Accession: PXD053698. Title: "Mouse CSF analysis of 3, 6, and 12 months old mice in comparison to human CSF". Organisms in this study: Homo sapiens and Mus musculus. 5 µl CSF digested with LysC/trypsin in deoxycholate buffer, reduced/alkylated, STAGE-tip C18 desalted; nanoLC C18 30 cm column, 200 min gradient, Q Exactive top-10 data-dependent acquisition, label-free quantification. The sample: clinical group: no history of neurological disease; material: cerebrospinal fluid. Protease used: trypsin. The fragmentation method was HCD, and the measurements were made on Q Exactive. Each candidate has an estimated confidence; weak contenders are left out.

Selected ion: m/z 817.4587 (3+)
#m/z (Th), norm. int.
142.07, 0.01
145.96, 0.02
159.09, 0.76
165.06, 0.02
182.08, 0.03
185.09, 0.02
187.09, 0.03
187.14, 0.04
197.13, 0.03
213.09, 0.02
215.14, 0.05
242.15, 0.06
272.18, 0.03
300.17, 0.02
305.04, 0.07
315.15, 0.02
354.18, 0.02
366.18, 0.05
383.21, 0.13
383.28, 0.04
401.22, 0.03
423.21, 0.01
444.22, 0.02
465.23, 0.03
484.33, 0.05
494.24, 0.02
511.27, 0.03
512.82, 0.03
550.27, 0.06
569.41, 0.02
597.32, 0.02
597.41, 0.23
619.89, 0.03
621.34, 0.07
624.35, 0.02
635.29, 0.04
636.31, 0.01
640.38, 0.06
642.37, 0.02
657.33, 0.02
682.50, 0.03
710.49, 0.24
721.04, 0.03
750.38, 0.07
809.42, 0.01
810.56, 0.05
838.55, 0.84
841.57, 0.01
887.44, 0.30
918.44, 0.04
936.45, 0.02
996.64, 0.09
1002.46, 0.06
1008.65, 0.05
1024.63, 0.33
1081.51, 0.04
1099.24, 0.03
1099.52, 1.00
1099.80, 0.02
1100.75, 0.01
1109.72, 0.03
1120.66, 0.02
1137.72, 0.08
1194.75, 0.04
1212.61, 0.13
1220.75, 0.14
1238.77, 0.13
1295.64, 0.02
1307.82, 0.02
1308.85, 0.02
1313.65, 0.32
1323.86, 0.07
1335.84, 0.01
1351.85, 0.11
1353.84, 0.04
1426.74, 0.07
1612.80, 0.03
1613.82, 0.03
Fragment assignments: 159.09 = imm. W, 182.08 = y1, 185.09 = internal PS, 187.14 = internal LT-CO, 197.13 = internal LT-H2O, 213.09 = internal PD, 215.14 = internal LT, 242.15 = internal LQ, 272.18 = internal WL-CO, 300.17 = internal WL, 315.15 = internal QW, 383.21 = internal WLT-H2O, 383.28 = b3, 401.22 = internal WLT, 423.21 = internal HER, 444.22 = y7++, 465.23 = y4, 484.33 = b4, 512.82 = b8++, 550.27 = y9++, 569.41 = a5, 597.41 = b5, 619.89 = b10++, 621.34 = y5, 635.29 = internal PDHER, 657.33 = y11++, 682.50 = a6, 710.49 = b6, 750.38 = y6, 810.56 = a7, 838.55 = b7, 887.44 = y7, 996.64 = a8, 1002.46 = y8, 1024.63 = b8, 1081.51 = y9-H2O, 1099.52 = y9, 1109.72 = a9, 1137.72 = b9, 1212.61 = y10, 1220.75 = b10-H2O, 1238.77 = b10, 1295.64 = y11-H2O, 1313.65 = y11, 1323.86 = a11, 1351.85 = b11, 1426.74 = y12
Ranked matches:
#1 RILTILQWLTLPDHERPSVY | very high, 99%
Share of listed intensity explained: 88% | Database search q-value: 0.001 | Protein match: Autotaxin (ENPP2, Q13822) | Position in protein: 285-304 | Residues whose order the peaks leave open: R1-L3, P17-V19